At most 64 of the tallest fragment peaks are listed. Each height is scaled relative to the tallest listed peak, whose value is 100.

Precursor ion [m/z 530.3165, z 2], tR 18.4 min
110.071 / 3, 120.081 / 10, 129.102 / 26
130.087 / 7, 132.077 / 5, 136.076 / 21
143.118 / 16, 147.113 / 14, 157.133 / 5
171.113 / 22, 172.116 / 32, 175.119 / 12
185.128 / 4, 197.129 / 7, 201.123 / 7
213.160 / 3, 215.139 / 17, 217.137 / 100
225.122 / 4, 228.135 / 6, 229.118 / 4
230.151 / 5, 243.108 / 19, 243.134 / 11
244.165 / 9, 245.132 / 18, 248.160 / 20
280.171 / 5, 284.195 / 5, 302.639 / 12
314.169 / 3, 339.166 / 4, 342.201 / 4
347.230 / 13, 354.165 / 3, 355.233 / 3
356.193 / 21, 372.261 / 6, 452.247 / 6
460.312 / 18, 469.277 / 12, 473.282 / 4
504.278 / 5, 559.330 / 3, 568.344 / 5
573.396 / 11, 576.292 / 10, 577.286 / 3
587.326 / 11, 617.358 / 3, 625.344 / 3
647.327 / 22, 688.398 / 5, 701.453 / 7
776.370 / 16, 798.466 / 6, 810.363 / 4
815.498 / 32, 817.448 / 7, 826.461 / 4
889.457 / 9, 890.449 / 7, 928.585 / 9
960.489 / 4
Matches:
* MLNQILVTK: 0.99
Formula: C47H86N12O13S; Theoretical neutral mass: 1058.6158 Da; Error: +2.5 ppm; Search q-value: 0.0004; Observed mass: 1058.618 Da; Residues whose order the peaks leave open: none
Labelled peaks:
110.071 / 3 = ?, 120.081 / 10 = ?, 129.102 / 26 = y1-18
130.087 / 7 = y1-17, 132.077 / 5 = ?, 136.076 / 21 = ?
143.118 / 16 = ?, 147.113 / 14 = y1, 157.133 / 5 = ?
171.113 / 22 = ?, 172.116 / 32 = ?, 175.119 / 12 = ?
185.128 / 4 = ?, 197.129 / 7 = ?, 201.123 / 7 = ?
213.160 / 3 = ?, 215.139 / 17 = ?, 217.137 / 100 = a2
225.122 / 4 = ?, 228.135 / 6 = ?, 229.118 / 4 = ?
230.151 / 5 = y2-18, 243.108 / 19 = ?, 243.134 / 11 = ?
244.165 / 9 = ?, 245.132 / 18 = b2, 248.160 / 20 = y2
280.171 / 5 = ?, 284.195 / 5 = ?, 302.639 / 12 = ?
314.169 / 3 = ?, 339.166 / 4 = ?, 342.201 / 4 = ?
347.230 / 13 = y3, 354.165 / 3 = ?, 355.233 / 3 = internal-QIL
356.193 / 21 = internal-LNQ, 372.261 / 6 = ?, 452.247 / 6 = ?
460.312 / 18 = y4, 469.277 / 12 = internal-LNQI, 473.282 / 4 = ?
504.278 / 5 = ?, 559.330 / 3 = ?, 568.344 / 5 = ?
573.396 / 11 = y5, 576.292 / 10 = ?, 577.286 / 3 = ?
587.326 / 11 = ?, 617.358 / 3 = ?, 625.344 / 3 = ?
647.327 / 22 = ?, 688.398 / 5 = ?, 701.453 / 7 = y6
776.370 / 16 = ?, 798.466 / 6 = y7-17, 810.363 / 4 = ?
815.498 / 32 = y7, 817.448 / 7 = ?, 826.461 / 4 = ?
889.457 / 9 = ?, 890.449 / 7 = ?, 928.585 / 9 = y8
960.489 / 4 = ?

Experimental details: Biological source: Brachypodium distachyon. Sample conditions: material: leaf; health: healthy; extract: co-immunoprecipitation eluate, in-gel trypsin digest. Proteins were cut into peptides with trypsin. These are HCD spectra acquired on Q Exactive HF.